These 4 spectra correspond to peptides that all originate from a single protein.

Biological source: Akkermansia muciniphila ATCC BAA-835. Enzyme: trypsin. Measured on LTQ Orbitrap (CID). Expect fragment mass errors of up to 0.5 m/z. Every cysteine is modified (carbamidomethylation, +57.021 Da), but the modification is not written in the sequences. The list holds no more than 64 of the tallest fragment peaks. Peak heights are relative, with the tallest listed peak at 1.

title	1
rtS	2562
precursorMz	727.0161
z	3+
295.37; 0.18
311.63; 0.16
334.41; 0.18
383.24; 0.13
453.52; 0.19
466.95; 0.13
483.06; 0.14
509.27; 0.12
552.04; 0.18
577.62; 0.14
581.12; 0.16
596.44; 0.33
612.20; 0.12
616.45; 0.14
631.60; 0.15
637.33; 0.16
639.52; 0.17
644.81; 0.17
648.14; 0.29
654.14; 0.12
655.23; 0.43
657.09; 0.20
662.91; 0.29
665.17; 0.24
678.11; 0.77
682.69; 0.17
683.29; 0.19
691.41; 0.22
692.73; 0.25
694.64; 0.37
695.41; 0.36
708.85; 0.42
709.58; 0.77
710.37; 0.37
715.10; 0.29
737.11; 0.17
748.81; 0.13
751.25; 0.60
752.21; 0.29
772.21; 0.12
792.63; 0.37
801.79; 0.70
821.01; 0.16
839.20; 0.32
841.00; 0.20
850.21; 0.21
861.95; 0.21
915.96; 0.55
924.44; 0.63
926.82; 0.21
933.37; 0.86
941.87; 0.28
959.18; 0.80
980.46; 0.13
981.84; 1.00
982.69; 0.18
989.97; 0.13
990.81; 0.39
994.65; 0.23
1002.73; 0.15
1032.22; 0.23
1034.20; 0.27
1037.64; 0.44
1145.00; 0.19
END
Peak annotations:
678.11	y6
1034.20	y9 +ENL
748.81	y12++ +WYL
792.63	y13++ +S
821.01	y14++ +G
933.37	y17++ +PAG
990.81	y18++ +D
683.29	b8
1032.22	b10 +WY
694.64	b13++ +LEN
751.25	b14++ +L
801.79	b15++ +T
959.18	b18++ +DEA
1002.73	b19++ +S
665.17	b8-H2O
Rank 1: VVDPAGGSWYLENLTDEASR
Estimated confidence: 0.99
Close rivals: n/a

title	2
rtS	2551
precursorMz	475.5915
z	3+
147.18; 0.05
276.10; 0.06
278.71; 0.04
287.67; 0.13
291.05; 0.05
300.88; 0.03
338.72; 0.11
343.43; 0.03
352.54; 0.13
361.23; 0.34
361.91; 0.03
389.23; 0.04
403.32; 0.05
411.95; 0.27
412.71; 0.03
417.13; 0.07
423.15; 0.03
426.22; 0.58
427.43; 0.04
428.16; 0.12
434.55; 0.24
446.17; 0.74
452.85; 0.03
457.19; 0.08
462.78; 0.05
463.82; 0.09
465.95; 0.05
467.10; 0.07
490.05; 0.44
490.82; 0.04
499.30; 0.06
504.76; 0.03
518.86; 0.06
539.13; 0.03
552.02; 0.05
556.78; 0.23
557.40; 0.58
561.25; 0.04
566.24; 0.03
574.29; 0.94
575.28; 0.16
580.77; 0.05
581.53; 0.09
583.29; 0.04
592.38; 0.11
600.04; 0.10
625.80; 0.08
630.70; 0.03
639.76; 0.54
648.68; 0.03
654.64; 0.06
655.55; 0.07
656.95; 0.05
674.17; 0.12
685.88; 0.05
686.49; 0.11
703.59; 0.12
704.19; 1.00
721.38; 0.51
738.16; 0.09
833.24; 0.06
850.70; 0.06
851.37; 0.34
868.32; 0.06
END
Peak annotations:
147.18	y1 +K
276.10	y2 +E
389.23	y3 +I
446.17	y4 +G
574.29	y5 +Q
287.67	y5++
721.38	y6 +F
361.23	y6++
868.32	y7 +F
434.55	y7++
499.30	y8++ +E
592.38	y9++ +W
648.68	y10++ +I
428.16	b3 +KIW
704.19	b5 +EF
851.37	b6 +F
426.22	b6++
490.05	b7++ +Q
518.86	b8++ +G
639.76	b10++ +IE
Rank 1: KIWEFFQGIEK
Estimated confidence: 0.99
Close rivals: n/a

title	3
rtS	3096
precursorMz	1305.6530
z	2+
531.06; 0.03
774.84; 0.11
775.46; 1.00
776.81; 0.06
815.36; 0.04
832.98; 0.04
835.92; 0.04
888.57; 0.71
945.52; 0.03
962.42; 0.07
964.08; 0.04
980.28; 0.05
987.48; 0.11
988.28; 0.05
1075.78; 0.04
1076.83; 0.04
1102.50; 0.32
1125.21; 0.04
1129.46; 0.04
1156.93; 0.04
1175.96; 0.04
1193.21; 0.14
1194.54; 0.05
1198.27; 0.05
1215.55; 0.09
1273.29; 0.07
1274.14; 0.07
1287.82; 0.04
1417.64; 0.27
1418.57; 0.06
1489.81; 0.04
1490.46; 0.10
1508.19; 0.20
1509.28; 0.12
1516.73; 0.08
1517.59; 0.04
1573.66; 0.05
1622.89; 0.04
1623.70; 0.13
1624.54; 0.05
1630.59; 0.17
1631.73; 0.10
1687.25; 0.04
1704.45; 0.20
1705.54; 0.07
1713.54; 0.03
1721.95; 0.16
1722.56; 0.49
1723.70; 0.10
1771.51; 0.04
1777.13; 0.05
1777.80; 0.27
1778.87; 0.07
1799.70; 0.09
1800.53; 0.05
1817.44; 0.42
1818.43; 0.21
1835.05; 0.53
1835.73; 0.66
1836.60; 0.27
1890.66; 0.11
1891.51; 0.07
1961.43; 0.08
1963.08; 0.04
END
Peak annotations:
531.06	y5
775.46	y7 +PF
888.57	y8 +L
987.48	y9 +V
1102.50	y10 +D
1215.55	y11 +I
1417.64	y13 +DS
1516.73	y14 +V
1573.66	y15 +G
1630.59	y16 +G
1777.80	y17 +M[Oxidation]
1890.66	y18 +I
1198.27	y23++
980.28	b10
1193.21	b13 +GGV
1623.70	b17
1722.56	b18 +V
1835.73	b19 +L
815.36	b9-H2O
962.42	b10-H2O
1490.46	b16-H2O
988.28	y9 13C
1418.57	y13 13C
1517.59	y14 13C
1624.54	b17 13C
1631.73	y16 13C
1723.70	b18 13C
1778.87	y17 13C
1836.60	b19 13C
1891.51	y18 13C
Rank 1: GSAQAFSAIM[Oxidation]GGVDSIDVLPFDAAVR
Estimated confidence: 0.99
Close rivals: n/a

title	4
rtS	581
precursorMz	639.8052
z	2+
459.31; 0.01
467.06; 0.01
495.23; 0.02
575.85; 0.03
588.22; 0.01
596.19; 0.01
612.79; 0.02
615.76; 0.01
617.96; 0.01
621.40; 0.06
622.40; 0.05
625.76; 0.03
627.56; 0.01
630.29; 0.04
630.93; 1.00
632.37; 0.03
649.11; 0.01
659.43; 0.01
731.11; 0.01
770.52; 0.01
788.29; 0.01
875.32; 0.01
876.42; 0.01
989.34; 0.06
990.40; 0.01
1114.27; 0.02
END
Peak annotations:
989.34	y10
630.93	p-H2O++
990.40	y10 13C
Rank 1: ECGGSEEAAKIK
Estimated confidence: 0.99
Close rivals: n/a

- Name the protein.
  Methylmalonyl-CoA mutase (Amuc_1984, B2UNS9).

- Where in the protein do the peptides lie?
  ECGGSEEAAKIK (301-312), GSAQAFSAIMGGVDSIDVLPFDAAVR (334-359), VVDPAGGSWYLENLTDEASR (385-404), KIWEFFQGIEK (405-415).

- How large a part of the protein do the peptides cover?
  That is 69 of 684 residues, so 10%.